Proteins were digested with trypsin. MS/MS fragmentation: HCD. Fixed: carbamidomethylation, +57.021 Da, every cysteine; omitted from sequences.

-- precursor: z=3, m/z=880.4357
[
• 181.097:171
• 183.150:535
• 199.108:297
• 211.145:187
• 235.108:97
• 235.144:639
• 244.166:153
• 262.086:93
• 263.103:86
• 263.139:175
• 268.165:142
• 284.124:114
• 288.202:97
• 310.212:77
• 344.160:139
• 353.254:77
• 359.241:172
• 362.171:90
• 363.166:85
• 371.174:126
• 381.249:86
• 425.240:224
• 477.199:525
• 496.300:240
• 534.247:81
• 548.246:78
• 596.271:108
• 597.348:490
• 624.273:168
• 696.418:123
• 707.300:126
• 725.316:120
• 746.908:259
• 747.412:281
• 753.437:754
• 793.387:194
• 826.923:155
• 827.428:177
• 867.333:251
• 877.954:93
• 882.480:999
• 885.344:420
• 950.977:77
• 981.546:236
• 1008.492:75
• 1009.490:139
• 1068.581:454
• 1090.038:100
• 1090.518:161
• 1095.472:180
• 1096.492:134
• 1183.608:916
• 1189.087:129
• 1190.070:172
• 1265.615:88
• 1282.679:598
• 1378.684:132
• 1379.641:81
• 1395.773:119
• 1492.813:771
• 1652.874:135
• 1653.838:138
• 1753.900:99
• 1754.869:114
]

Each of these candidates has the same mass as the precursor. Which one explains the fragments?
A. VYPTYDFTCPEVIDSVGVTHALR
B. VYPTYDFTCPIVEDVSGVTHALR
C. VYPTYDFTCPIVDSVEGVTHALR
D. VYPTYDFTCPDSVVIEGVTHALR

Result: C, VYPTYDFTCPIVDSVEGVTHALR.

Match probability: 99%
Fragment annotation: y2 +LR at 288.202, y3 +A at 359.241, y4 +H at 496.300, y5 +T at 597.348, y6 +V at 696.418, y7 +G at 753.437, y8 +E at 882.480, y9 +V at 981.546, y10 +S at 1068.581, y11 +D at 1183.608, y12 +V at 1282.679, y13 +I at 1395.773, y14 +P at 1492.813, y14^2 at 746.908, y15^2 +C at 826.923, y16 +T at 1753.900, y17^2 +F at 950.977, y18^2 +D at 1008.492, y19^2 +Y at 1090.038, y21^2 +PT at 1189.087, b2 +VY at 263.139, a2 at 235.144, internal PT-H2O at 181.097, internal PI-CO at 183.150, internal PT at 199.108, internal PI at 211.145, internal DF-CO at 235.108, internal TC at 262.086, internal DF at 263.103, internal PIV at 310.212, internal YPT-H2O at 344.160, internal YPT at 362.171, internal CPI at 371.174, internal PIVD at 425.240, internal PTYD at 477.199, internal PTYDFT at 725.316, y14^2 iso1 at 747.412, y15^2 iso1 at 827.428